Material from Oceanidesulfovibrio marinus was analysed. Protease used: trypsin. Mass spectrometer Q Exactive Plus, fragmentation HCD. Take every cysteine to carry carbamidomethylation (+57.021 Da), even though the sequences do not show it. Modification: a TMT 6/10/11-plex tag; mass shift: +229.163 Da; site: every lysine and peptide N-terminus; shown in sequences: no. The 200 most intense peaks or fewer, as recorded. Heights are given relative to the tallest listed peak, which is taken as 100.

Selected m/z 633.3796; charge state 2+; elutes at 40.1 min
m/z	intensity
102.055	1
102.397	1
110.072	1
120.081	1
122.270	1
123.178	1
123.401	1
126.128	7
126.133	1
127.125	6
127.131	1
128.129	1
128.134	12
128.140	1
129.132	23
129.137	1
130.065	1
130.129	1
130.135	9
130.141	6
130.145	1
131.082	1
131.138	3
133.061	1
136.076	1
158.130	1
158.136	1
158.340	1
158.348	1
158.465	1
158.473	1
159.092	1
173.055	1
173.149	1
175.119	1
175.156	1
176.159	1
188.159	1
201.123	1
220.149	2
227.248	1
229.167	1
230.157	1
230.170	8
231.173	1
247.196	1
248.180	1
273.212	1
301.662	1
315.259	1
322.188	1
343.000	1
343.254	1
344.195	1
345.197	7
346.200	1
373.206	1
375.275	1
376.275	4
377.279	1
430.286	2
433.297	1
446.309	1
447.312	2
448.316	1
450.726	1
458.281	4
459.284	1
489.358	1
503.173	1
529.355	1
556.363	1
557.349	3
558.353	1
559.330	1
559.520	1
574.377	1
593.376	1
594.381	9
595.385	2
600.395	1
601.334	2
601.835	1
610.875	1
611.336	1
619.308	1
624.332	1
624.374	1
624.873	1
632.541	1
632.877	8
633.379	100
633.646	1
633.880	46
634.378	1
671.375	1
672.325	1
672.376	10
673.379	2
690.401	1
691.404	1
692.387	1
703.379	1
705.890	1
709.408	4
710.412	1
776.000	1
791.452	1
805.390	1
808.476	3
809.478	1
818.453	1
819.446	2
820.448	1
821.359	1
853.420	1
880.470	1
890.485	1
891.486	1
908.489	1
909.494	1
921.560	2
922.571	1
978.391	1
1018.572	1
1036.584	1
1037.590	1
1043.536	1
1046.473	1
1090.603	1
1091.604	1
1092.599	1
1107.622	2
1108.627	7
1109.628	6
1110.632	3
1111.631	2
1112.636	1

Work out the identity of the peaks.
120.081 [imm. F]; 126.128 [reporter ion]; 126.133 [reporter ion]; 127.125 [reporter ion]; 127.131 [reporter ion]; 128.129 [reporter ion]; 128.134 [reporter ion]; 128.140 [reporter ion]; 129.132 [reporter ion]; 129.137 [reporter ion]; 130.129 [reporter ion]; 130.135 [reporter ion]; 130.141 [reporter ion]; 130.145 [reporter ion]; 131.138 [reporter ion]; 230.170 [tag ion]; 231.173 [tag ion isotope]; 345.197 [b1]; 346.200 [b1 isotope]; 376.275 [y1]; 377.279 [y1 isotope]; 430.286 [a2]; 447.312 [y2]; 448.316 [y2 isotope]; 458.281 [b2]; 459.284 [b2 isotope]; 529.355 [a3]; 557.349 [b3]; 558.353 [b3 isotope]; 594.381 [y3]; 595.385 [y3 isotope]; 624.374 [prec-H2O++]; 624.873 [prec-H2O++ isotope]; 633.379 [prec++]; 633.880 [prec++ isotope]; 634.378 [prec++ 2nd isotope]; 672.376 [b4]; 673.379 [b4 isotope]; 692.387 [y4-NH3]; 709.408 [y4]; 710.412 [y4 isotope]; 791.452 [y5-NH3]; 808.476 [y5]; 809.478 [y5 isotope]; 819.446 [b5]; 820.448 [b5 isotope]; 890.485 [b6]; 891.486 [b6 isotope]; 921.560 [y6]; 922.571 [y6 isotope]

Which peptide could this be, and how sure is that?
DLVDFAK
Estimated probability: 0.99
Close rivals: none

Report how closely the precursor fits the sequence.
From the calculated m/z, 633.3789, an error of +1.1 ppm follows.

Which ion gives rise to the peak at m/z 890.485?
mz=890.485; ion=b6; description=the first 6 residues (DLVDFA), charge 1+

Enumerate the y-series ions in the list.
y1, y2, y3, y4, y5 and y6.